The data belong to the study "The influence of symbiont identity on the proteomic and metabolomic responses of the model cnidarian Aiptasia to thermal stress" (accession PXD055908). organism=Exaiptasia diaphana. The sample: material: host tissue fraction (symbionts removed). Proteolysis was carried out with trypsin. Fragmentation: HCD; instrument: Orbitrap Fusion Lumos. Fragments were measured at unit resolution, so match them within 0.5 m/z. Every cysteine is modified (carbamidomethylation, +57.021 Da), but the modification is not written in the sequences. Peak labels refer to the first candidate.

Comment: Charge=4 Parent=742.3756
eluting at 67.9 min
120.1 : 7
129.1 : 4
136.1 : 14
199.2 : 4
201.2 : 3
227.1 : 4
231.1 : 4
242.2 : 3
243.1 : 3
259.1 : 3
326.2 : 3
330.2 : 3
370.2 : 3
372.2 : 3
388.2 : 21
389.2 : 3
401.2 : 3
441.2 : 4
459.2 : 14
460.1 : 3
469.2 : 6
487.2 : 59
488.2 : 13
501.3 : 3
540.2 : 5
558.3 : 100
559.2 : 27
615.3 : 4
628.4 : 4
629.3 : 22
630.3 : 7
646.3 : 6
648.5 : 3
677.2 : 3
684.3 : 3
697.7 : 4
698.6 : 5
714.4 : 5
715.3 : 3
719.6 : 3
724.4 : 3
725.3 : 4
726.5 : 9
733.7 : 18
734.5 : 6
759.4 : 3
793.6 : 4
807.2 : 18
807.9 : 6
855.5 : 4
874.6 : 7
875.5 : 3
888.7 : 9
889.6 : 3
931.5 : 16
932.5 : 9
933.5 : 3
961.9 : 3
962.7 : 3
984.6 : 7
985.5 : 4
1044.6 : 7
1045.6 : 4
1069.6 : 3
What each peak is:
ion	m/z
y6-NH3	629.3
y4	388.2
b13++	733.7
b14++	807.2
y9	931.5
imm. Y	136.1
y9 13C	932.5
b15++	888.7
y10	1044.6
y6-NH3 13C	630.3
y8	874.6
imm. F	120.1
y6	646.3
y10 13C	1045.6
y1-H2O	129.1
a2	199.2
y6-H2O	628.4
b2	227.1
y2-NH3	201.2
b9	1069.6
y4 13C	389.2
y5++	259.1
y8 13C	875.5
y7	759.4
Suggested sequence: ILKGEYDHLPEVAFYM[Oxidation]IGDIEEAVAK
P(correct): 99%
Alternatives: none
Chemical formula: C136H208N30O42S
Theoretical neutral mass: 2965.4783 Da
Error: -1.7 ppm
Backbone bonds with an ion: 12 of 25
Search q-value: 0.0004
Organism: Exaiptasia diaphana
Precursor neutral mass: 2965.473 Da
Residues whose order the peaks leave open: K3-L9, P10-A13, A23-K26